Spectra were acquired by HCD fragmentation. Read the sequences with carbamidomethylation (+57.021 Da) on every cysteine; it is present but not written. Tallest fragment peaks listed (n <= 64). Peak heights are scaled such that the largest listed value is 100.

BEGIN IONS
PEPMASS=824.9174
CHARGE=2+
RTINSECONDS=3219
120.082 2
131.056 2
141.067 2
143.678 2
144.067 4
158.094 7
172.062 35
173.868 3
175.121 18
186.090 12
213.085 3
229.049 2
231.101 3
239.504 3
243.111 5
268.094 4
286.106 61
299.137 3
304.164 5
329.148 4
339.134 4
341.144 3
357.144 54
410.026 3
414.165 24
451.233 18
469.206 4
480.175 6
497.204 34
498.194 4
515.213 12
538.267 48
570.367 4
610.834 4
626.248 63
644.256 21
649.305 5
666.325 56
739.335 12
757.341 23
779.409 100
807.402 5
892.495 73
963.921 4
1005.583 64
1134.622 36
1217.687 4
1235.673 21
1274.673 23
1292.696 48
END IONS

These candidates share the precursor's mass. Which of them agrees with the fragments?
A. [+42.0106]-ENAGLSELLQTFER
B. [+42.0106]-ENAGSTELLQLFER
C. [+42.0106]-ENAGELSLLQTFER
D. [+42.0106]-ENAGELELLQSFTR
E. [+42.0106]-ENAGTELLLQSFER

[+42.0106]-ENAGTELLLQSFER (E).

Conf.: 0.99
Fragment assignments:
* 120.082 = immonium F
* 144.067 = a1
* 158.094 = y1-NH3
* 172.062 = b1
* 175.121 = y1
* 186.090 = NA internal
* 231.101 = TE internal
* 243.111 = NAG internal
* 268.094 = b2-H2O
* 286.106 = b2
* 304.164 = y2
* 329.148 = a3
* 339.134 = b3-H2O
* 357.144 = b3
* 414.165 = b4
* 451.233 = y3
* 497.204 = b5-H2O
* 515.213 = b5
* 538.267 = y4
* 626.248 = b6-H2O
* 644.256 = b6
* 649.305 = y5-NH3
* 666.325 = y5
* 739.335 = b7-H2O
* 757.341 = b7
* 779.409 = y6
* 892.495 = y7
* 1005.583 = y8
* 1134.622 = y9
* 1235.673 = y10
* 1274.673 = y11-H2O
* 1292.696 = y11